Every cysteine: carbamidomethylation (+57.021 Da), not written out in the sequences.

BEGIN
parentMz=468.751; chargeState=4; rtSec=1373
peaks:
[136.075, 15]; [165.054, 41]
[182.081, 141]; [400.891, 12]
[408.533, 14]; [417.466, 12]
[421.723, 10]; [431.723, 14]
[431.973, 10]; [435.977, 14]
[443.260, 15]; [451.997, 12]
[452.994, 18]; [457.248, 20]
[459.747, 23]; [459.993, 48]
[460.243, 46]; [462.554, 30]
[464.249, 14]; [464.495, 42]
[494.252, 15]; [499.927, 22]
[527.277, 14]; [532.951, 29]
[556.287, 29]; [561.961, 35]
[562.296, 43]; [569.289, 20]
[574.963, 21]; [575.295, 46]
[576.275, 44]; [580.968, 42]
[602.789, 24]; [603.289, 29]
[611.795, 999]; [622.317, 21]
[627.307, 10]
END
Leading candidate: KEGKSVDKPIYN[Deamidated]HVSGL
Estimated probability: 70%
Alternative assignments: none found
Explained peaks: imm(Y) (136.075), b4 (443.260), precursor-H2O++++ (464.249), precursor-NH3++++ (464.495), b13+++ (499.927), b14+++ (532.951), y10-NH3++ (556.287), b15+++ (561.961), b15+++ M+1 (562.296), b16+++ (580.968), y11++ (622.317), y6 (627.307)

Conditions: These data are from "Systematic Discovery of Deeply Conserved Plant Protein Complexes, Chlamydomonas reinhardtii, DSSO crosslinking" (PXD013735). Origin (species): Chlamydomonas reinhardtii. Sample conditions: run type: fraction series; strain: UTEX 90; material: whole-cell native extract; treatment: DSSO crosslinking (0.5 mM, 1 hour); extract: size exclusion chromatography fraction of native extract; fraction: SEC fraction 19. Protease: chymotrypsin. Instrument: Orbitrap Fusion Lumos; fragmentation: CID.